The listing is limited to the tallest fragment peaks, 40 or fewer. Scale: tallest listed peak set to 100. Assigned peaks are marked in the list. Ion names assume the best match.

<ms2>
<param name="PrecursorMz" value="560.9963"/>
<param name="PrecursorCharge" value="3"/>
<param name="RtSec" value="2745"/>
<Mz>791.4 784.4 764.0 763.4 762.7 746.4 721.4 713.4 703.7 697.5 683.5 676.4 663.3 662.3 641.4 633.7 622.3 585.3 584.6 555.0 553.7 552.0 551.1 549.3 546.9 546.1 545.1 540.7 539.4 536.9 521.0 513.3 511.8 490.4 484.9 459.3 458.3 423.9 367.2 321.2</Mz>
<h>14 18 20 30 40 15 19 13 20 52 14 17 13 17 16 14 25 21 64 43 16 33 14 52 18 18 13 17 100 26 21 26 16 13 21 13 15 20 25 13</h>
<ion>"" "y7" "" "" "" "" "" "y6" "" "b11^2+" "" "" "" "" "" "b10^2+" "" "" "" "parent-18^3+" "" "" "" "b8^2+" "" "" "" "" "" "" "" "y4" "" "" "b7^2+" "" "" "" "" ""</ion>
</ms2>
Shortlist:
#1 (tmt)-ERVPSVAEAPQLR (confidence 99%)
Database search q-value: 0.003 | Order not shown by the fragments: E1-V6, L12-R13

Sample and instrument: In terms of species, the sample is from Homo sapiens. Proteomic profiling of formalin-fixed paraffin-embedded tumour specimens from 321 soft tissue sarcoma patients across 11 histological subtypes, to find molecular subgroups and prognostic signatures. Samples were multiplexed with TMT 11-plex alongside a pooled reference channel and fractionated, so each run holds a mix of patients. Sample details: material: formalin-fixed paraffin-embedded tumour tissue; clinical group: soft tissue sarcoma; mixed: 10 sarcoma patient samples plus pooled reference; fraction: high-pH fraction 04. Protease used: trypsin. Fragmentation by CID; spectra measured on Orbitrap Fusion Lumos. The fragment scans are low resolution (about ±0.5 m/z).